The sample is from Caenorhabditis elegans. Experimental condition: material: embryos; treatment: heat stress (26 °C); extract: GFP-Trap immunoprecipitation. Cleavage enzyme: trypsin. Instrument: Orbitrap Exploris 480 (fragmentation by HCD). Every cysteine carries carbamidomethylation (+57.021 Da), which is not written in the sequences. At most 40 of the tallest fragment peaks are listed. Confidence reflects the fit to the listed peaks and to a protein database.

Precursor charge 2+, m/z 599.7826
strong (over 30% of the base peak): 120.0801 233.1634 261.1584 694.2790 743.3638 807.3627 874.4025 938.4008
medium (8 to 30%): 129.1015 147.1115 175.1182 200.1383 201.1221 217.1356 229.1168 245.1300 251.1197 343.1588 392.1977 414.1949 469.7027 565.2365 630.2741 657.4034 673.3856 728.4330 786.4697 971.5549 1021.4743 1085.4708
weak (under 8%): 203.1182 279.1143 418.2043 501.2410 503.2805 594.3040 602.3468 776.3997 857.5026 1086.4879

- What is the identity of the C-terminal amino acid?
  R, that is, arginine.

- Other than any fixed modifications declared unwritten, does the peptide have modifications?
  Yes - oxidation on M6.

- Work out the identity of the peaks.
  m/z 175.12: y1
m/z 418.20: y3
m/z 565.24: y4
m/z 694.28: y5
m/z 807.36: y6
m/z 938.40: y7
m/z 469.70: y7 2+
m/z 1085.47: y8
m/z 261.16: b2
m/z 392.20: b3
m/z 501.24: y4-CH4SO
m/z 743.36: y6-CH4SO
m/z 874.40: y7-CH4SO
m/z 1021.47: y8-CH4SO
m/z 233.16: a2
m/z 217.14: internal ML-CO
m/z 245.13: internal ML
m/z 251.12: internal FM-CO
m/z 279.11: internal FM
m/z 120.08: Imm-F

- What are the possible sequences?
  LFMLEM[Oxidation]QDR - 0.99

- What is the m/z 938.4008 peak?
  The ion observed at m/z 938.4008 is y7. It represents the last 7 residues (MLEMQDR), charge 1+.

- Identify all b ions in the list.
  b2 and b3.

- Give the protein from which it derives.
  Coronin-7 (pod-1, K8ESK9), residues 331 to 339.

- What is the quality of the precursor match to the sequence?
  Calculated m/z: 599.7834; error: -1.3 ppm.